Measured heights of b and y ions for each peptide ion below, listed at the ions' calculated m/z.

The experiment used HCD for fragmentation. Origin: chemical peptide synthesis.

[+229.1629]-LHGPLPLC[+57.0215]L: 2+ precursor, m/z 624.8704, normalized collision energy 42
```
mz=132.102 int=3.0 = y_1
mz=292.133 int=52.0 = y_2
mz=317.697 int=46.0 = b_4++
mz=343.254 int=36.0 = b_1
mz=374.239 int=67.0 = b_5++
mz=405.217 int=11.0 = y_3
mz=422.766 int=4.0 = b_6++
mz=479.308 int=3.0 = b_7++
mz=480.313 int=44.0 = b_2
mz=502.269 int=7.0 = y_4
mz=537.335 int=100.0 = b_3
mz=615.353 int=2.0 = y_5
mz=634.387 int=11.0 = b_4
mz=747.471 int=45.0 = b_5
mz=844.524 int=2.0 = b_6
mz=957.608 int=2.0 = b_7
```

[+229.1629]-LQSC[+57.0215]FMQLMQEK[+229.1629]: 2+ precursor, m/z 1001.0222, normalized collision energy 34
```
mz=343.254 int=72.0 = b_1
mz=376.276 int=100.0 = y_1
mz=471.313 int=56.0 = b_2
mz=505.318 int=43.0 = y_2
mz=558.345 int=16.0 = b_3
mz=633.377 int=49.0 = y_3
mz=718.376 int=30.0 = b_4
mz=764.417 int=57.0 = y_4
mz=865.444 int=36.0 = b_5
mz=877.501 int=43.0 = y_5
mz=996.484 int=34.0 = b_6
mz=1005.560 int=25.0 = y_6
mz=1124.543 int=44.0 = b_7
mz=1136.600 int=23.0 = y_7
mz=1237.627 int=40.0 = b_8
mz=1283.669 int=19.0 = y_8
mz=1368.668 int=22.0 = b_9
mz=1443.700 int=11.0 = y_9
mz=1496.726 int=15.0 = b_10
mz=1530.732 int=24.0 = y_10
mz=1625.769 int=11.0 = b_11
mz=1658.790 int=13.0 = y_11
```

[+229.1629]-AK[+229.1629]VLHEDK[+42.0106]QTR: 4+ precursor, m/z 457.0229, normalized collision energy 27
```
mz=175.119 int=10.0 = y_1
mz=276.167 int=11.0 = y_2
mz=287.669 int=3.0 = y_4++
mz=336.564 int=38.0 = b_5+++
mz=379.270 int=17.0 = b_3++
mz=379.578 int=31.0 = b_6+++
mz=404.225 int=19.0 = y_3
mz=409.704 int=8.0 = y_6++
mz=417.920 int=42.0 = b_7+++
mz=435.812 int=100.0 = b_4++
mz=474.622 int=14.0 = b_8+++
mz=478.233 int=7.0 = y_7++
mz=504.342 int=77.0 = b_5++
mz=517.308 int=10.0 = b_9+++
mz=550.991 int=4.0 = b_10+++
mz=574.331 int=25.0 = y_4
mz=584.309 int=4.0 = y_9++
mz=626.377 int=8.0 = b_7++
mz=689.358 int=30.0 = y_5
mz=818.400 int=28.0 = y_6
mz=955.459 int=4.0 = y_7
```

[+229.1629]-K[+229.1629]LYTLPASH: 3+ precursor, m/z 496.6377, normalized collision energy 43
```
mz=156.077 int=100.0 = y_1
mz=243.109 int=19.0 = y_2
mz=294.218 int=11.0 = b_1++
mz=314.146 int=2.0 = y_3
mz=350.760 int=22.0 = b_2++
mz=411.199 int=6.0 = y_4
mz=432.291 int=63.0 = b_3++
mz=482.815 int=97.0 = b_4++
mz=539.357 int=35.0 = b_5++
mz=587.428 int=11.0 = b_1
mz=587.884 int=3.0 = b_6++
mz=623.402 int=2.0 = b_7++
mz=700.512 int=7.0 = b_2
mz=863.576 int=9.0 = b_3
mz=964.623 int=12.0 = b_4
mz=1077.707 int=4.0 = b_5
```

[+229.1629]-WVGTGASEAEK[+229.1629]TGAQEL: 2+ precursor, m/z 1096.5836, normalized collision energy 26
```
mz=389.203 int=4.0 = y_3
mz=416.250 int=45.0 = b_1
mz=515.318 int=52.0 = b_2
mz=572.339 int=12.0 = b_3
mz=618.309 int=5.0 = y_6
mz=673.387 int=13.0 = b_4
mz=730.409 int=7.0 = b_5
mz=787.933 int=23.0 = b_11++
mz=801.446 int=14.0 = b_6
mz=838.456 int=44.0 = b_12++
mz=866.967 int=17.0 = b_13++
mz=888.478 int=6.0 = b_7
mz=888.962 int=7.0 = y_16++
mz=902.486 int=36.0 = b_14++
mz=966.515 int=53.0 = b_15++
mz=975.567 int=24.0 = y_7
mz=1017.520 int=22.0 = b_8
mz=1031.036 int=100.0 = b_16++
mz=1088.557 int=29.0 = b_9
mz=1104.610 int=7.0 = y_8
mz=1175.647 int=13.0 = y_9
mz=1217.600 int=15.0 = b_10
mz=1304.690 int=4.0 = y_10
mz=1391.722 int=8.0 = y_11
mz=1519.780 int=8.0 = y_13
mz=1776.918 int=4.0 = y_16
```

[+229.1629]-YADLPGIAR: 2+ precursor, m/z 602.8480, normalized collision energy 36
```
mz=175.119 int=35.0 = y_1
mz=246.156 int=3.0 = y_2
mz=393.234 int=14.0 = b_1
mz=416.262 int=3.0 = y_4
mz=464.271 int=8.0 = b_2
mz=513.314 int=17.0 = y_5
mz=579.298 int=89.0 = b_3
mz=626.398 int=100.0 = y_6
mz=692.382 int=37.0 = b_4
mz=741.425 int=7.0 = y_7
mz=789.434 int=1.0 = b_5
mz=812.462 int=15.0 = y_8
mz=846.456 int=33.0 = b_6
mz=959.540 int=10.0 = b_7
mz=1030.577 int=8.0 = b_8
```

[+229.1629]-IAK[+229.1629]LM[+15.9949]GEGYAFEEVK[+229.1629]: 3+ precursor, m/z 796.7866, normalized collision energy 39
```
mz=343.254 int=39.0 = b_1
mz=376.276 int=100.0 = y_1
mz=386.278 int=32.0 = b_3++
mz=414.291 int=27.0 = b_2
mz=442.820 int=30.0 = b_4++
mz=475.344 int=56.0 = y_2
mz=516.338 int=6.0 = b_5++
mz=604.387 int=42.0 = y_3
mz=609.370 int=11.0 = b_7++
mz=637.881 int=9.0 = b_8++
mz=719.412 int=12.0 = b_9++
mz=733.429 int=39.0 = y_4
mz=754.931 int=8.0 = b_10++
mz=771.549 int=12.0 = b_3
mz=880.498 int=29.0 = y_5
mz=884.633 int=5.0 = b_4
mz=892.987 int=4.0 = b_12++
mz=951.535 int=20.0 = y_6
mz=957.508 int=5.0 = b_13++
mz=1023.553 int=2.0 = y_14++
mz=1114.598 int=4.0 = y_7
mz=1171.620 int=10.0 = y_8
mz=1357.684 int=7.0 = y_10
```

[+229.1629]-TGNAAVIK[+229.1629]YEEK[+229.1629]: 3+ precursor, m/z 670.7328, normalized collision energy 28
```
mz=331.218 int=23.0 = b_1
mz=376.276 int=48.0 = y_1
mz=388.239 int=9.0 = b_2
mz=502.282 int=11.0 = b_3
mz=505.318 int=29.0 = y_2
mz=573.319 int=15.0 = b_4
mz=577.845 int=35.0 = y_5++
mz=607.387 int=100.0 = b_8++
mz=634.387 int=54.0 = y_6++
mz=644.357 int=22.0 = b_5
mz=683.921 int=21.0 = y_7++
mz=688.919 int=29.0 = b_9++
mz=719.440 int=18.0 = y_8++
mz=743.425 int=24.0 = b_6
mz=753.440 int=33.0 = b_10++
mz=754.958 int=10.0 = y_9++
mz=797.424 int=31.0 = y_4
mz=811.980 int=6.0 = y_10++
mz=817.961 int=22.0 = b_11++
mz=840.490 int=24.0 = y_11++
mz=856.509 int=8.0 = b_7
mz=1154.682 int=3.0 = y_5
```

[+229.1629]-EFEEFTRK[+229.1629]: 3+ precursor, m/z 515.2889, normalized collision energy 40
```
mz=266.692 int=7.0 = y_2++
mz=317.216 int=7.0 = y_3++
mz=359.213 int=66.0 = b_1
mz=376.276 int=89.0 = y_1
mz=390.750 int=55.0 = y_4++
mz=455.271 int=41.0 = y_5++
mz=506.281 int=63.0 = b_2
mz=519.793 int=6.0 = y_6++
mz=532.377 int=2.0 = y_2
mz=584.795 int=13.0 = b_7++
mz=593.327 int=44.0 = y_7++
mz=633.424 int=2.0 = y_3
mz=635.324 int=100.0 = b_3
mz=764.366 int=99.0 = b_4
mz=780.493 int=3.0 = y_4
mz=909.536 int=4.0 = y_5
mz=911.435 int=19.0 = b_5
mz=1012.482 int=10.0 = b_6
mz=1038.578 int=3.0 = y_6
mz=1185.646 int=5.0 = y_7
```

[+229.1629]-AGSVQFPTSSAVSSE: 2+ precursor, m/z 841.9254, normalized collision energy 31
```
mz=148.060 int=9.7 = y_1
mz=235.092 int=10.8 = y_2
mz=301.207 int=3.2 = b_1
mz=322.124 int=9.7 = y_3
mz=421.193 int=3.2 = y_4
mz=445.261 int=3.2 = b_3
mz=544.329 int=11.8 = b_4
mz=672.388 int=48.4 = b_5
mz=819.456 int=100.0 = b_6
mz=864.395 int=6.5 = y_9
mz=1017.557 int=6.5 = b_8
mz=1104.589 int=3.2 = b_9
mz=1191.621 int=4.3 = b_10
mz=1262.658 int=9.7 = b_11
mz=1361.726 int=4.3 = b_12
```

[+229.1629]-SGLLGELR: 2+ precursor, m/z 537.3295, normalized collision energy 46
```
mz=175.119 int=100.0 = y_1
mz=288.203 int=73.0 = y_2
mz=317.202 int=16.0 = b_1
mz=374.224 int=38.0 = b_2
mz=474.267 int=4.0 = y_4
mz=487.308 int=66.0 = b_3
mz=587.351 int=5.0 = y_5
mz=600.392 int=21.0 = b_4
mz=657.413 int=21.0 = b_5
mz=757.457 int=3.0 = y_7
mz=786.456 int=7.0 = b_6
```